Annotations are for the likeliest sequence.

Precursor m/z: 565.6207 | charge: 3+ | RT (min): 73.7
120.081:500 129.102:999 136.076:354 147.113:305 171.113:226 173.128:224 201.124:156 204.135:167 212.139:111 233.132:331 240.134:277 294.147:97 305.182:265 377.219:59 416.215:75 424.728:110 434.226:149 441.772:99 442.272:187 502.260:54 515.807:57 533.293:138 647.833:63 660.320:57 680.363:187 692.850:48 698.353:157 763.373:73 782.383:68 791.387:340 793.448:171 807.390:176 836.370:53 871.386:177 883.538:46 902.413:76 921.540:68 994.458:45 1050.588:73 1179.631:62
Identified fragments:
ion	m/z
y1+	147.113
y2+	204.135
y3+	305.182
y4+	434.226
y5+	533.293
y6+	680.363
y7+	793.448
y8+	921.540
y9+	1050.588
y10+	1179.631
y11++	647.833
y12++	698.353
y14++	791.387
b2+	171.113
b8+	902.413
y1-H2O+	129.102
y4-H2O+	416.215
y14-H2O++	782.383
imm. F	120.081
Sequence: LGETDEEKLFVETGK, 99%
Modified residues: none; Formula: C74H119N17O28; Theoretical neutral mass: 1693.8410 Da; Matched intensity: 59%; Species: Homo sapiens; Order not fixed by the main ion series: none

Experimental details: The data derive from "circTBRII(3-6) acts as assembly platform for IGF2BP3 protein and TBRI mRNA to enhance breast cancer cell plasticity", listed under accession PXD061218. The sample analysed here came from Homo sapiens. Sample details: strain: MDA-MB-231; material: cell lysate; extract: RNA pull-down with biotinylated antisense probe, on-bead tryptic digest. The protease here was trypsin. Peptides were fragmented with HCD and the spectra were recorded on Orbitrap Exploris 480.